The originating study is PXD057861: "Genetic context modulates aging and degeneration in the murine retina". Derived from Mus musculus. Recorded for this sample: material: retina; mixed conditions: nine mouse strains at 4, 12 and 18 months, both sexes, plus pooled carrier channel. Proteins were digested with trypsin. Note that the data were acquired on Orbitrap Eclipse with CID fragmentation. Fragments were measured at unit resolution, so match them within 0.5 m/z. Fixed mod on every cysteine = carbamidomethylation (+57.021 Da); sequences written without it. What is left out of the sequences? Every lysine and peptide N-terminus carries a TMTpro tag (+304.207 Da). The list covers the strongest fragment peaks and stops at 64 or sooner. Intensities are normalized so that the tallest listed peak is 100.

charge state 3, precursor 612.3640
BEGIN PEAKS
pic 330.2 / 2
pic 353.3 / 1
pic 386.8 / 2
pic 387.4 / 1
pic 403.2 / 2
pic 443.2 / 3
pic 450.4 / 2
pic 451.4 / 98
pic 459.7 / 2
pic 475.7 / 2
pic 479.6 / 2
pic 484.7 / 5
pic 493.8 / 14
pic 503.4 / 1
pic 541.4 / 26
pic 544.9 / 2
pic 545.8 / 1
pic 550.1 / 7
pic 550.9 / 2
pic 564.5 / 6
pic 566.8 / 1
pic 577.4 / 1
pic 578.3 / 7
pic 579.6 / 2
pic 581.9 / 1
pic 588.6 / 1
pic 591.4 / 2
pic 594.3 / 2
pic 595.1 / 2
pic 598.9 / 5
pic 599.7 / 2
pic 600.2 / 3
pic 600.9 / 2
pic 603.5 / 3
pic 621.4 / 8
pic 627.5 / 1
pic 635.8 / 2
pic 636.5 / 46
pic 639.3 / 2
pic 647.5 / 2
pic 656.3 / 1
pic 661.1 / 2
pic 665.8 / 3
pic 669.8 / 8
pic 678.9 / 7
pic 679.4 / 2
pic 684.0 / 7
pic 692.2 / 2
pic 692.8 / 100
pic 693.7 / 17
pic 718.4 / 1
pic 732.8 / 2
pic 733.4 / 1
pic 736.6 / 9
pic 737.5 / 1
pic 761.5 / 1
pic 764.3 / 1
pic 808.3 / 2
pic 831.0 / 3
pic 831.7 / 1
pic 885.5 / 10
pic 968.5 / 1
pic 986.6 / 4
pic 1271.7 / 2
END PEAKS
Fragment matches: 451.4 = y1+ +K | 564.5 = y2+ +I | 621.4 = y3+ +G | 736.6 = y4+ +D | 578.3 = b3+ +SDA | 885.5 = b6+ +PPL | 986.6 = b7+ +T | 493.8 = b7++ | 636.5 = b10++ +LDG | 692.8 = b11++ +I | 603.5 = y3-H2O+ | 541.4 = b8-H2O++ | 598.9 = b9-H2O++ | 684.0 = b11-H2O++ | 737.5 = y4+ M+1
Interpretation: SDAPPLTLDGIK
Reliability: 0.99
Modified residues: only the fixed ones; Precursor error: +0.3 ppm; Matched intensity: 74%; Backbone bonds with an ion: 7 of 11; Species: Mus musculus; Observed mass: 1834.070 Da